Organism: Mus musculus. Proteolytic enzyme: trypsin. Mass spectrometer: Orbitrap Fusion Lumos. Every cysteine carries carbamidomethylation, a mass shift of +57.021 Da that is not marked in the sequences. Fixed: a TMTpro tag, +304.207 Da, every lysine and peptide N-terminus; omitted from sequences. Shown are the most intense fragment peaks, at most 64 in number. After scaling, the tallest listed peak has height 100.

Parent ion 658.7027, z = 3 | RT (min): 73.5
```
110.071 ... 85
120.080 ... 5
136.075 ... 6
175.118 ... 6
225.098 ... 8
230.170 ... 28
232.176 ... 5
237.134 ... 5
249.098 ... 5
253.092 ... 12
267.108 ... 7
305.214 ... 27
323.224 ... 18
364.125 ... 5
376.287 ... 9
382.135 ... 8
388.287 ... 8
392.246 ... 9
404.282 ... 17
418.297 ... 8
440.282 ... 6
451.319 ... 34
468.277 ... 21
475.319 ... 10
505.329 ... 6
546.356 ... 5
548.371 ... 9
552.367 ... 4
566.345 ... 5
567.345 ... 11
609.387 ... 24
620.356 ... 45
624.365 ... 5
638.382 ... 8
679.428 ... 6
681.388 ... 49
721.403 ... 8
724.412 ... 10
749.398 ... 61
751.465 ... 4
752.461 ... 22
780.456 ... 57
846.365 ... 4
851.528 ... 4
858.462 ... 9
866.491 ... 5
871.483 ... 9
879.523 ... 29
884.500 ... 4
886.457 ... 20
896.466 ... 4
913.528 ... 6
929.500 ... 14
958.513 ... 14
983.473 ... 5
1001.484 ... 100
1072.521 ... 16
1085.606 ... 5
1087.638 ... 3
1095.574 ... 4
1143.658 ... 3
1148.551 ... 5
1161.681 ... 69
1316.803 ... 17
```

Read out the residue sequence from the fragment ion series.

In neutral form, the 3+ precursor at m/z 658.7027 has a mass of 1973.086 Da.

y-ion ladder, read starting at the C-terminus, from H2O plus a proton (19.018):
y1 451.319: +432.301 = K(+304.21)
y2 552.367: +101.048 = T
y3 609.387: +57.020 = G
y4 724.412: +115.025 = D
y5 871.483: +147.071 = F
y6 958.513: +87.030 = S
y7 1095.574: +137.061 = H
From the end of the y ladder to the whole peptide (MH+): 878.52 = unidentified residues

b ions, from the N-terminus, starting at a proton (1.007):
b1 468.277: +467.270 = Y with the terminal +304.21
b2 567.345: +99.068 = V
b3 624.365: +57.020 = G
b4 681.388: +57.023 = G
b5 780.456: +99.068 = V
b6 879.523: +99.067 = V

Answer: the peptide is YVGGVVHSFDGTK, with calculated mass 1973.087 Da.

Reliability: 0.99
Peak assignments: y1 = 451.32, y2 = 552.37, y3 = 609.39, y4 = 724.41, y5 = 871.48, y6 = 958.51, y7 = 1095.57, b1 = 468.28, b2 = 567.35, b3 = 624.37, b4 = 681.39, b5 = 780.46, b6 = 879.52, b8-H2O = 1085.61, a1 = 440.28, a5 = 752.46, a6 = 851.53, immonium H = 110.07, immonium F = 120.08, immonium Y = 136.08, intact tag = 305.21